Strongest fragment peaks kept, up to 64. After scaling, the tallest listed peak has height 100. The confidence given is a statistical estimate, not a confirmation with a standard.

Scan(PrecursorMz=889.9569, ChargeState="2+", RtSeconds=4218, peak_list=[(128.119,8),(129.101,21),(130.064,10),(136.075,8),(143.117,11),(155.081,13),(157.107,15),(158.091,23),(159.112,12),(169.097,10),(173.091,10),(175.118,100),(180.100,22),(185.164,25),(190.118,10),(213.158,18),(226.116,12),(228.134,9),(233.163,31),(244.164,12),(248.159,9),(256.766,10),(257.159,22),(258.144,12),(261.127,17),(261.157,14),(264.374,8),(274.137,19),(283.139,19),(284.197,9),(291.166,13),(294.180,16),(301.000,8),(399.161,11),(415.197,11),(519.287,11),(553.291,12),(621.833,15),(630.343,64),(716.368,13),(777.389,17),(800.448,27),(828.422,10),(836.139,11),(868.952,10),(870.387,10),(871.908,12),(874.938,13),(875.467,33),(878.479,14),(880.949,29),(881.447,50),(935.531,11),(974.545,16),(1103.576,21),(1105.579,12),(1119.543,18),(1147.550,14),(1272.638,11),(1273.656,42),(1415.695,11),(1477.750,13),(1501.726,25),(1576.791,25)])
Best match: LFSGDREVGWISSAVR
Certainty: high
Mods: none
Monoisotopic mass: 1777.9111 Da
Share of listed intensity explained: 47%
Backbone bonds with an ion: 9 of 15
Protein: Putative Aminomethyltransferase, glycine cleavage system T protein (NITMOv2_0944, A0A0K2G8U3)
Species: Nitrospira moscoviensis
Residues whose order the peaks leave open: L1-F2, G4-D5, G9-W10, S12-V15
Peak assignments: 175.12: y1, 519.29: y5, 875.47: y8, 974.55: y9, 1103.58: y10, 630.34: y11 2+, 716.37: y13 2+, 261.16: b2, 1147.55: b10, 157.11: y1-H2O, 158.09: y1-NH3, 257.16: y2-NH3, 800.45: y7-H2O, 621.83: y11-NH3 2+, 1501.73: y14-NH3, 233.16: a2, 880.95: precursor-H2O 2+, 881.45: precursor-NH3 2+, 258.14: SAV internal

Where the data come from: The specimen is from Nitrospira moscoviensis. The sample: run type: fraction series; strain: M-1; genome: NZ_CP011801.1; material: cells; medium: NOB mineral salts medium with nitrite; setting: membrane bioreactor, steady state; extract: soluble protein fraction, high pH reversed-phase fractionated; fraction: high pH fraction 6. Protein cleavage by trypsin. MS/MS acquired on Q Exactive.